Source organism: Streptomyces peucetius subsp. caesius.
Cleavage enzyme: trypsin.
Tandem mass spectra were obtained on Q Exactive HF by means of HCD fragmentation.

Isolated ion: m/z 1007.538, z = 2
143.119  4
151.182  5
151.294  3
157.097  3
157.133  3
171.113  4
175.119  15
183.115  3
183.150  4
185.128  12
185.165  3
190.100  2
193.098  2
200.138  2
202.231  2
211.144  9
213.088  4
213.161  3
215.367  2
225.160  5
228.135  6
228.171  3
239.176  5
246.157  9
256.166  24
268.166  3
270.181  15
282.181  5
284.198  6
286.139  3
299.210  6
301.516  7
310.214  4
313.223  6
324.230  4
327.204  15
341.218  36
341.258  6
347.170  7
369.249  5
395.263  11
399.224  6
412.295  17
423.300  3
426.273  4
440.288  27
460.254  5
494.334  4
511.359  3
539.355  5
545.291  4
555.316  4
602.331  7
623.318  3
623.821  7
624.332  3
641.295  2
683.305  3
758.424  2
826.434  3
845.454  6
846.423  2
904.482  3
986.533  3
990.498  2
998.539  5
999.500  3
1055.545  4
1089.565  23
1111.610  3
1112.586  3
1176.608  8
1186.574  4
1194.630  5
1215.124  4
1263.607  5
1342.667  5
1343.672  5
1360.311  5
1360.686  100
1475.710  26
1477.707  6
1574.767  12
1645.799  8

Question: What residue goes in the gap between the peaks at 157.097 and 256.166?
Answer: The observed gap, 99.069, agrees with the residue mass of valine (V), 99.068.

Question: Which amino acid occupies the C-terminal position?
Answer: Residue: arginine (R).

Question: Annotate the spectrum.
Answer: 175.119: y1, 347.170: y3, 460.254: y4, 758.424: y8, 845.454: y9, 1089.565: y11, 545.291: y11^2, 1176.608: y12, 1360.686: y14, 1475.710: y15, 1574.767: y16, 1645.799: y17, 157.097: b2, 256.166: b3, 369.249: b4, 440.288: b5, 539.355: b6, 555.316: y5-18, 623.318: y13-18^2, 1342.667: y14-18, 1343.672: y14-17, 228.171: a3, 341.258: a4, 412.295: a5, 511.359: a6, 998.539: precursor-18^2, 143.119: int AV-28, 157.133: int LA-28, 171.113: int AV, 185.128: int LA, 185.165: int VL-28, 213.088: int DP, 213.161: int VL, 270.181: int GVL, 284.198: int VLA, 286.139: int AVD, 341.218: int GVLA, 399.224: int LAVD

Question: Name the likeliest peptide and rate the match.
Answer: {"VGVLAVDPSSPFSGGALLGDR": 0.99}